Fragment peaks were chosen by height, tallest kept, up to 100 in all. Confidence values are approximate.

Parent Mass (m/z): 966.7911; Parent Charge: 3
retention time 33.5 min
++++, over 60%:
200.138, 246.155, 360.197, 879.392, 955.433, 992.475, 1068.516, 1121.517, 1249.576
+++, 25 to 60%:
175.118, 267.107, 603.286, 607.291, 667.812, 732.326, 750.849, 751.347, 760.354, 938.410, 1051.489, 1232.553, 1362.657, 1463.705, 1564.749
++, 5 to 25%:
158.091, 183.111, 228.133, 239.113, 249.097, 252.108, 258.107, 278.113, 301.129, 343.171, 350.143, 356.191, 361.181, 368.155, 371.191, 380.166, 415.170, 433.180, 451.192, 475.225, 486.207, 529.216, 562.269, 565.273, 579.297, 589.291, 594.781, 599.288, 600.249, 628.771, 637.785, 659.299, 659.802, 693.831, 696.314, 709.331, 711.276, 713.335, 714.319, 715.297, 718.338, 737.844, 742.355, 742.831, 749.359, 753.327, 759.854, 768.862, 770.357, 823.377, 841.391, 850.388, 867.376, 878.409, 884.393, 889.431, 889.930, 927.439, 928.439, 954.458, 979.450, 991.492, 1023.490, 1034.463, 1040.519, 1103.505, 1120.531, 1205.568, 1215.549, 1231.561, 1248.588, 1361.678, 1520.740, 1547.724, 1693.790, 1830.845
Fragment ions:
175.118  y1 +R
246.155  y2 +A
360.197  y3 +N
475.225  y4 +D
732.326  y6 +QQ(deam)
879.392  y7 +F
992.475  y8 +L
1121.517  y9 +E
1249.576  y10 +Q
1362.657  y11 +I
1463.705  y12 +T
1564.749  y13 +T
1693.790  y14 +E
1830.845  y15 +H
228.133  b2 +NL
356.191  b3 +Q
607.291  b5 +NH
770.357  b6 +Y
884.393  b7 +N
955.433  b8 +A
1068.516  b9 +I
1205.568  b10 +H
603.286  b10^2+
667.812  b11^2+ +E
718.338  b12^2+ +T
768.862  b13^2+ +T
889.431  b15^2+ +IQ
158.091  y1-NH3
343.171  y3-NH3
714.319  y6-H2O
715.297  y6-NH3
1103.505  y9-H2O
1231.561  y10-H2O
1232.553  y10-NH3
1547.724  y13-NH3
753.327  b6-NH3
867.376  b7-NH3
938.410  b8-NH3
1051.489  b9-NH3
594.781  b10-NH3^2+
659.299  b11-NH3^2+
709.331  b12-H2O^2+
759.854  b13-H2O^2+
200.138  a2
579.297  a5
742.355  a6
927.439  a8
1040.519  a9
239.113  int. HE-CO
249.097  int. HE-H2O
252.108  int. NH
258.107  int. QE
267.107  int. HE
278.113  int. YN
301.129  int. HY
350.143  int. HET-H2O
368.155  int. HET
371.191  int. IQE
380.166  int. QNH
415.170  int. NHY
486.207  int. HYNA
529.216  int. NHYN
659.802  b11-NH3^2+ isotope
760.354  b13-H2O^2+ isotope
889.930  b15^2+ isotope
928.439  a8 isotope
Likeliest peptide: NLQNHYNAIHETTIQELFQQ(deam)DNAR
Conf.: 0.35
Close rivals: NLQNHYNAIHETTIQELFQ(deam)QDNAR (0.30); NLQNHYNAIHETTIQELFQQDN(deam)AR (0.30)
Observed mass: 2897.351 Da

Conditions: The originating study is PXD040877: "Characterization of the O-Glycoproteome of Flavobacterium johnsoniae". Species: Flavobacterium johnsoniae UW101. Conditions of this sample: strain: UW101; material: soluble fraction; extract: SDS-PAGE gel bands, trypsin digest. Enzymatic digestion was performed using trypsin. The instrument was Orbitrap Fusion Lumos.